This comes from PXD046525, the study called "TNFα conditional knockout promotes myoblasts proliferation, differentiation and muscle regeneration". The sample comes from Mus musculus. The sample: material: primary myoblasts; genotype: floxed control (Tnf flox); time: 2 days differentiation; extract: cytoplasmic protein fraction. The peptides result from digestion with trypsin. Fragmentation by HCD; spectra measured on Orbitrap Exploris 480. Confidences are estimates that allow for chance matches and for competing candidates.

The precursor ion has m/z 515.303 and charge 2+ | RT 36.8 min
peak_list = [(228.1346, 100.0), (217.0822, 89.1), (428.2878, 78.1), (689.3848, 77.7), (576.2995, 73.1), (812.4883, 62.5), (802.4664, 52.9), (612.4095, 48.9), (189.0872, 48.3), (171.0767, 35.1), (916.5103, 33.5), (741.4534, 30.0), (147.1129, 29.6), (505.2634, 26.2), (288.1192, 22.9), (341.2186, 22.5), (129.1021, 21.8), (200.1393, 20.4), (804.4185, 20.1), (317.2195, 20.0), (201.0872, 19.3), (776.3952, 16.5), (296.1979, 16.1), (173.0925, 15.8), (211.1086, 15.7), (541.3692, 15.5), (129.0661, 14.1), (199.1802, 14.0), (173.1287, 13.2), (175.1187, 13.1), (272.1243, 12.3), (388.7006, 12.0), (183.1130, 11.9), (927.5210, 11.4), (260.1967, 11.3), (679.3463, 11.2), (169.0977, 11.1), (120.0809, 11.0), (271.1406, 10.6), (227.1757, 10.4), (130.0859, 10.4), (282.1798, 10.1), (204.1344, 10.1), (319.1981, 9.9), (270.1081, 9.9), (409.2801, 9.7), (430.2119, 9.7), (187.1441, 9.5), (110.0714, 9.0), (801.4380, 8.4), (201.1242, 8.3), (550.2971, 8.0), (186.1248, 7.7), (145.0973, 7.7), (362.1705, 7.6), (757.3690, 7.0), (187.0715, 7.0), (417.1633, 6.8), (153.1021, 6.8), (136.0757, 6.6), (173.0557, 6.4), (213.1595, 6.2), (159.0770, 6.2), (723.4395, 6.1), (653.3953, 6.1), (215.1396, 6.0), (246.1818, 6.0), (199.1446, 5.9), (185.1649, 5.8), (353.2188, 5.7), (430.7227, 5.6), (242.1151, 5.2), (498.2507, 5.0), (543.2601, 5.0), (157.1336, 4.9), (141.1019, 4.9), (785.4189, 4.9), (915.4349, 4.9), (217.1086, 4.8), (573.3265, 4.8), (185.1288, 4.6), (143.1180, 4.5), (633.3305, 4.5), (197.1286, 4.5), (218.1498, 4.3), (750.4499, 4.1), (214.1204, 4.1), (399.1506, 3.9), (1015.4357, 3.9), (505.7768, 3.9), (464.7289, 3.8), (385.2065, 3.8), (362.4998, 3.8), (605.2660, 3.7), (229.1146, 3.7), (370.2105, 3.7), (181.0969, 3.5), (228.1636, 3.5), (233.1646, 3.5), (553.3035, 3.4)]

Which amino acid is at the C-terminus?
Lysine, written K.

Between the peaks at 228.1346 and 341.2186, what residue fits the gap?
With a residue mass of 113.0841, leucine or isoleucine (L/I) matches the gap of 113.0840.

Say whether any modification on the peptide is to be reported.
No modifications to list.

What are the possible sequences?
{"INILAGETAK": "near certain, 99%"}

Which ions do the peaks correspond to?
129.1021 [y1-H2O], 130.0859 [y1-NH3], 147.1129 [y1], 200.1393 [a2], 201.1242 [y2-NH3], 211.1086 [b2-NH3], 218.1498 [y2], 228.1346 [b2], 270.1081 [int(GET-H2O)], 288.1192 [int(GET)], 319.1981 [y3], 341.2186 [b3], 505.2634 [y5], 576.2995 [y6], 689.3848 [y7], 802.4664 [y8], 916.5103 [y9]